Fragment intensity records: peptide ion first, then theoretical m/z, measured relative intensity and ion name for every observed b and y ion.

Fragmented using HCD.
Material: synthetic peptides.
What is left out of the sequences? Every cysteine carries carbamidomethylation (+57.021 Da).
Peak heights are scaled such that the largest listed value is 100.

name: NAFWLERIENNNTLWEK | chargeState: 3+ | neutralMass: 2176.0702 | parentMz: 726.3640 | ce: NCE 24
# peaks
922.968 -> 100 = y_14++,
996.502 -> 82 = y_15++,
829.928 -> 57 = y_13++,
333.156 -> 32 = b_3,
186.087 -> 24 = b_2,
773.386 -> 22 = y_12++,
708.865 -> 10 = y_11++,
1018.495 -> 5 = y_8,
519.235 -> 5 = b_4,
1032.021 -> 5 = y_16++,
462.235 -> 4 = y_3,
632.319 -> 4 = b_5,
147.113 -> 3 = y_1,
790.409 -> 3 = y_6,
276.155 -> 3 = y_2,
904.452 -> 2 = y_7,
459.235 -> 2 = b_7++,
575.319 -> 2 = y_4,
1147.538 -> 2 = y_9

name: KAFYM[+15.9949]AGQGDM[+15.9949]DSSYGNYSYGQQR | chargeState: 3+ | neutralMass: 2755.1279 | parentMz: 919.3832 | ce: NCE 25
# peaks
1072.481 -> 100 = y_9,
738.353 -> 98 = y_6,
488.258 -> 66 = y_4,
901.416 -> 51 = y_7,
651.321 -> 46 = y_5,
913.424 -> 35 = b_8,
1015.459 -> 30 = y_8,
1235.544 -> 25 = y_10,
1009.898 -> 21 = b_18++,
1322.576 -> 17 = y_11,
674.271 -> 17 = b_12++,
303.178 -> 16 = y_2,
728.344 -> 15 = b_6,
510.271 -> 14 = b_4,
717.787 -> 14 = b_13++,
657.307 -> 11 = b_5,
1085.472 -> 9 = b_10,
928.367 -> 9 = b_17++,
761.303 -> 9 = b_14++,
1521.599 -> 9 = b_14,
431.236 -> 9 = y_3,
175.119 -> 9 = y_1,
347.208 -> 8 = b_3,
1347.534 -> 8 = b_12,
970.445 -> 7 = b_9,
1232.507 -> 7 = b_11,
785.365 -> 6 = b_7,
1524.635 -> 6 = y_13,
618.276 -> 6 = y_10++,
1434.566 -> 5 = b_13,
842.835 -> 5 = b_15++,
536.744 -> 5 = y_9++,
661.792 -> 5 = y_11++,
871.345 -> 5 = b_16++,
616.757 -> 4 = b_11++,
1050.422 -> 4 = y_19++,
705.308 -> 4 = y_12++,
200.139 -> 4 = b_2,
543.240 -> 4 = b_10++,
451.212 -> 3 = y_7++

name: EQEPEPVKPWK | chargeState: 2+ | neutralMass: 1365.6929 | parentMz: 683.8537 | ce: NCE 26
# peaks
980.556 -> 100 = y_8,
754.461 -> 40 = y_6,
430.245 -> 35 = y_3,
490.782 -> 30 = y_8++,
258.108 -> 26 = b_2,
387.151 -> 22 = b_3,
1109.599 -> 19 = y_9,
558.340 -> 11 = y_4,
555.303 -> 8 = y_9++,
147.113 -> 6 = y_1,
883.504 -> 5 = y_7,
619.332 -> 5 = y_10++,
809.368 -> 4 = b_7,
613.246 -> 3 = b_5,
333.192 -> 3 = y_2,
1220.595 -> 3 = b_10,
937.463 -> 2 = b_8,
377.734 -> 2 = y_6++

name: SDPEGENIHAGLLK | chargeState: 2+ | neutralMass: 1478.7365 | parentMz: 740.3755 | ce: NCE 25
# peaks
639.346 -> 100 = y_12++,
1051.589 -> 9 = y_10,
638.398 -> 5 = y_6,
865.525 -> 4 = y_8,
1277.685 -> 4 = y_12,
501.340 -> 3 = y_5,
1180.632 -> 3 = y_11,
696.859 -> 3 = y_13++,
526.298 -> 3 = y_10++,
147.113 -> 2 = y_1,
260.197 -> 2 = y_2,
430.302 -> 2 = y_4,
590.820 -> 2 = y_11++,
751.482 -> 2 = y_7,
842.353 -> 2 = b_8,
203.066 -> 2 = b_2,
1333.638 -> 2 = b_13,
1220.554 -> 2 = b_12,
994.568 -> 1 = y_9,
429.162 -> 1 = b_4,
615.226 -> 1 = b_6,
979.412 -> 1 = b_9,
1050.449 -> 1 = b_10,
486.183 -> 1 = b_5,
300.119 -> 1 = b_3,
729.269 -> 1 = b_7,
373.281 -> 1 = y_3

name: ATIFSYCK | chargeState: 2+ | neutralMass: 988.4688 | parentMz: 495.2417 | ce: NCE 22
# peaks
704.307 -> 100 = y_5,
817.391 -> 59 = y_6,
557.239 -> 44 = y_4,
409.199 -> 34 = y_6++,
173.092 -> 29 = b_2,
470.207 -> 9 = y_3,
286.176 -> 5 = b_3,
918.439 -> 5 = y_7,
459.723 -> 5 = y_7++,
433.245 -> 4 = b_4,
307.143 -> 4 = y_2,
147.113 -> 3 = y_1,
352.657 -> 2 = y_5++,
520.277 -> 1 = b_5,
843.371 -> 1 = b_7

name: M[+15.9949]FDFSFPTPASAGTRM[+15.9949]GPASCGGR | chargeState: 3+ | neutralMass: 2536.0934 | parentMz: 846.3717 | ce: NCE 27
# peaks
873.904 -> 100 = y_18++,
990.954 -> 35 = y_20++,
947.438 -> 29 = y_19++,
410.138 -> 29 = b_3,
295.111 -> 22 = b_2,
1064.472 -> 18 = y_10,
1064.489 -> 18 = y_21++,
1122.002 -> 16 = y_22++,
825.378 -> 15 = y_17++,
557.206 -> 10 = b_4,
774.854 -> 9 = y_16++,
644.238 -> 8 = b_5,
791.307 -> 4 = b_6,
175.119 -> 3 = y_1,
536.225 -> 2 = y_5,
690.809 -> 2 = y_14++,
611.774 -> 2 = y_12++

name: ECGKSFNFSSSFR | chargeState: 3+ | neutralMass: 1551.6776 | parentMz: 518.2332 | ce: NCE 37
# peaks
583.283 -> 100 = y_5,
496.251 -> 85 = y_4,
730.352 -> 30 = y_6,
175.119 -> 26 = y_1,
409.219 -> 25 = y_3,
1078.495 -> 12 = y_9,
322.187 -> 11 = y_2,
844.395 -> 11 = y_7,
991.463 -> 6 = y_8,
712.325 -> 5 = y_12++,
290.081 -> 3 = b_2,
709.297 -> 3 = b_6,
632.309 -> 2 = y_11++,
562.229 -> 2 = b_5,
823.340 -> 2 = b_7,
603.799 -> 1 = y_10++,
248.629 -> 1 = y_4++,
475.197 -> 1 = b_4

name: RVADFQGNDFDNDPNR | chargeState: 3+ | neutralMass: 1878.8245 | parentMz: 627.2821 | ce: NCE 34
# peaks
386.215 -> 100 = y_3,
442.241 -> 74 = b_4,
589.309 -> 36 = b_5,
730.311 -> 33 = y_6,
717.368 -> 27 = b_6,
615.284 -> 23 = y_5,
1003.459 -> 23 = b_9,
877.380 -> 19 = y_7,
774.389 -> 15 = b_7,
175.119 -> 10 = y_1,
992.407 -> 10 = y_8,
327.214 -> 9 = b_3,
501.242 -> 9 = y_4,
1163.471 -> 7 = y_10,
888.432 -> 6 = b_8,
256.177 -> 4 = b_2,
502.233 -> 4 = b_9++,
289.162 -> 3 = y_2,
1106.450 -> 3 = y_9,
193.611 -> 2 = y_3++,
295.158 -> 2 = b_5++,
387.698 -> 2 = b_7++,
1265.555 -> 2 = b_11,
359.188 -> 1 = b_6++,
1150.528 -> 1 = b_10